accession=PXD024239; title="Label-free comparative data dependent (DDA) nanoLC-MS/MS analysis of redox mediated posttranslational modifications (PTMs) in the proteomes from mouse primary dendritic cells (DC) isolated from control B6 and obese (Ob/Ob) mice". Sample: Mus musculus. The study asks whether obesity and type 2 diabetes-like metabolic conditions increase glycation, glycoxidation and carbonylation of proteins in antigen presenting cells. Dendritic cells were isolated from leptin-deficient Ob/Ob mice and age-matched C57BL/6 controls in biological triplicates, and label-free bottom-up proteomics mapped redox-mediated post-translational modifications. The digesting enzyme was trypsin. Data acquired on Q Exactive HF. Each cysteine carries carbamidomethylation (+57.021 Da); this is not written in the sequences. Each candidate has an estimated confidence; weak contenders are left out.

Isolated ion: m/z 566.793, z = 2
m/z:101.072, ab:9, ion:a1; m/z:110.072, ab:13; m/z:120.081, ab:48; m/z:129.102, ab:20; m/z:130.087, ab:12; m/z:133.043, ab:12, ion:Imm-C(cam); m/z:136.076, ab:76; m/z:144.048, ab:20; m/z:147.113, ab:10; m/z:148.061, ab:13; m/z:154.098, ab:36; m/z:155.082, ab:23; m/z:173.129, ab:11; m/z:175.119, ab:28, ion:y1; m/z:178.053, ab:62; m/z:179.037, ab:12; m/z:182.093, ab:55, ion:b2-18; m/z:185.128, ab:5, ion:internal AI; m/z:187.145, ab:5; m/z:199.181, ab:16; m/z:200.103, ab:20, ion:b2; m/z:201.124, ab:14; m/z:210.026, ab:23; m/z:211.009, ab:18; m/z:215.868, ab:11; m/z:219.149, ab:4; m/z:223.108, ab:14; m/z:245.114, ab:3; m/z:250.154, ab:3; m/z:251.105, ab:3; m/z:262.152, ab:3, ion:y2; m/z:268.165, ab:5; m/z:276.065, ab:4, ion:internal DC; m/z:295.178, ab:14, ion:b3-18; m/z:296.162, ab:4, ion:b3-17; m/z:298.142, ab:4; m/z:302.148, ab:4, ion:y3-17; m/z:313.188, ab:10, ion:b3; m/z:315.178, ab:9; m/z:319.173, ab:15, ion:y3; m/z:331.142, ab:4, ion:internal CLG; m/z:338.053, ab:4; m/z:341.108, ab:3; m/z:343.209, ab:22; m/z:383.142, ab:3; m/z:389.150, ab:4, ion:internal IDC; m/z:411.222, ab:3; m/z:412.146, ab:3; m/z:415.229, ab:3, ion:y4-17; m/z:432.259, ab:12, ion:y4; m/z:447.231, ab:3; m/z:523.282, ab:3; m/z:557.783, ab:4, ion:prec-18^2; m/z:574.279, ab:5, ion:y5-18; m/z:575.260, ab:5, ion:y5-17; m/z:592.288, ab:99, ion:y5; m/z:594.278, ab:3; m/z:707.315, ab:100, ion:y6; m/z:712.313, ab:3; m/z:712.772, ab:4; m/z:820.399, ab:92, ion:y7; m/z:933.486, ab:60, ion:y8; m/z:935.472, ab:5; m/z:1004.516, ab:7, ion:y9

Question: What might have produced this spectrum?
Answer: QAIIDCLGSR (confidence 99%)

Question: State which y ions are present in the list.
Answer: y1, y2, y3, y4, y5, y6, y7, y8 and y9.

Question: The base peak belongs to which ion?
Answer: m/z 707.315 is due to y6, that is, the last 6 residues (DCLGSR), charge 1+.

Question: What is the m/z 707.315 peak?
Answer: That's y6 at m/z 707.315, in other words the last 6 residues (DCLGSR), charge 1+.